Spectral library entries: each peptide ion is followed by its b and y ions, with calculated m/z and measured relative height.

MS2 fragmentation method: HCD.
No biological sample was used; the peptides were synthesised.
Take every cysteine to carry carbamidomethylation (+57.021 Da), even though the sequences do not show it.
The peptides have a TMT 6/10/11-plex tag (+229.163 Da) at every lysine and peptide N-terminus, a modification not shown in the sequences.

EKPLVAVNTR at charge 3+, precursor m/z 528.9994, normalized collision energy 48
175.119/61% = y1+
276.167/13% = y2+
358.739/39% = b2++
359.213/52% = b1+
390.210/13% = y3+
407.265/17% = b3++
463.807/100% = b4++
489.278/15% = y4+
513.342/81% = b5++
548.860/44% = b6++
560.315/29% = y5+
598.394/2% = b7++
613.893/10% = y9++
659.383/23% = y6+
716.471/8% = b2+
772.468/11% = y7+
813.523/2% = b3+
869.520/49% = y8+
926.608/5% = b4+
1025.676/3% = b5+

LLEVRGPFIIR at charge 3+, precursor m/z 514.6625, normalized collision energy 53
175.119/84% = y1+
288.203/12% = y2+
343.254/100% = b1+
401.287/11% = y3+
420.779/15% = b5++
449.290/7% = b6++
456.338/53% = b2+
479.303/2% = y8++
497.816/1% = b7++
548.355/13% = y4+
571.350/1% = b8++
585.381/53% = b3+
645.408/9% = y5+
684.449/10% = b4+
702.430/18% = y6+
897.572/1% = b6+

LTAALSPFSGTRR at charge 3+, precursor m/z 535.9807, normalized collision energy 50
175.119/49% = y1+
288.664/1% = y5++
331.220/2% = y2+
343.254/31% = b1+
362.198/1% = y6++
410.725/4% = y7++
444.302/55% = b2+
515.339/100% = b3+
576.321/4% = y5+
586.376/80% = b4+
699.460/11% = b5+
723.390/2% = y6+
786.492/2% = b6+
820.442/2% = y7+

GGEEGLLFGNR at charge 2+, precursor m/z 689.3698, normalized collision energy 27
175.119/93% = y1+
287.192/26% = b1+
289.162/10% = y2+
346.183/25% = y3+
473.256/60% = b3+
493.252/21% = y4+
602.298/84% = b4+
606.336/21% = y5+
659.320/30% = b5+
772.404/92% = b6+
776.441/84% = y7+
885.488/100% = b7+
905.484/30% = y8+
1032.556/42% = b8+
1034.526/15% = y9+
1089.578/16% = b9+
1091.548/17% = y10+
1203.621/32% = b10+

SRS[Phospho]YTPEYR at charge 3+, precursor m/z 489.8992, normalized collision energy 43
175.119/70% = y1+
237.155/57% = b2++
282.642/18% = y4++
317.202/11% = b1+
320.654/8% = b3++
338.182/100% = y2+
467.225/17% = y3+
473.303/9% = b2+
564.278/69% = y4+
665.325/9% = y5+
828.389/8% = y6+

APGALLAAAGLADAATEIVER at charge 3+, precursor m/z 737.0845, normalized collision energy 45
175.119/19% = y1+
301.207/14% = b1+
304.162/4% = y2+
403.230/5% = y3+
455.282/4% = b3+
516.314/7% = y4+
526.319/43% = b4+
639.403/100% = b5+
645.357/3% = y5+
746.404/5% = y6+
752.487/17% = b6+
817.441/5% = y7+
823.524/8% = b7+
888.479/11% = y8+
894.561/3% = b8+
965.598/3% = b9+
1003.505/7% = y9+
1022.620/3% = b10+
1074.543/7% = y10+
1244.648/4% = y12+

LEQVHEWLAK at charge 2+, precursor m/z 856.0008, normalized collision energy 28
343.254/61% = b1+
376.276/77% = y1+
447.313/65% = y2+
472.297/60% = b2+
560.397/50% = y3+
600.355/61% = b3+
632.848/13% = b8++
684.877/20% = y9++
699.424/100% = b4+
746.476/91% = y4+
836.483/38% = b5+
875.519/67% = y5+
965.525/83% = b6+
1012.578/99% = y6+
1111.646/32% = y7+
1151.605/24% = b7+
1239.705/38% = y8+
1264.689/39% = b8+
1335.726/37% = b9+
1368.747/27% = y9+

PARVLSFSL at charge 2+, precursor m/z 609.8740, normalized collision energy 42
132.102/54% = y1+
219.134/100% = y2+
327.223/19% = b1+
366.202/4% = y3+
383.760/25% = b5++
398.260/26% = b2+
427.276/62% = b6++
500.811/31% = b7++
544.327/38% = b8++
554.361/15% = b3+
653.430/9% = b4+
766.514/7% = b5+
821.488/4% = y7+
853.546/21% = b6+
892.525/7% = y8+
1000.614/6% = b7+

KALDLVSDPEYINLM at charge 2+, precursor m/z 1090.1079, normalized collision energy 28
263.142/3% = y2+
377.185/5% = y3+
490.269/3% = y4+
587.428/4% = b1+
593.384/2% = b7++
650.897/84% = b8++
653.333/3% = y5+
658.465/2% = b2+
699.424/4% = b9++
763.945/51% = b10++
771.549/3% = b3+
845.477/96% = b11++
879.428/27% = y7+
886.576/16% = b4+
902.019/83% = b12++
959.040/100% = b13++
994.455/1% = y8+
999.660/5% = b5+
1015.582/62% = b14++
1098.729/16% = b6+
1185.761/7% = b7+
1293.640/2% = y11+
1300.788/51% = b8+
1526.883/5% = b10+
1689.946/3% = b11+
1803.030/3% = b12+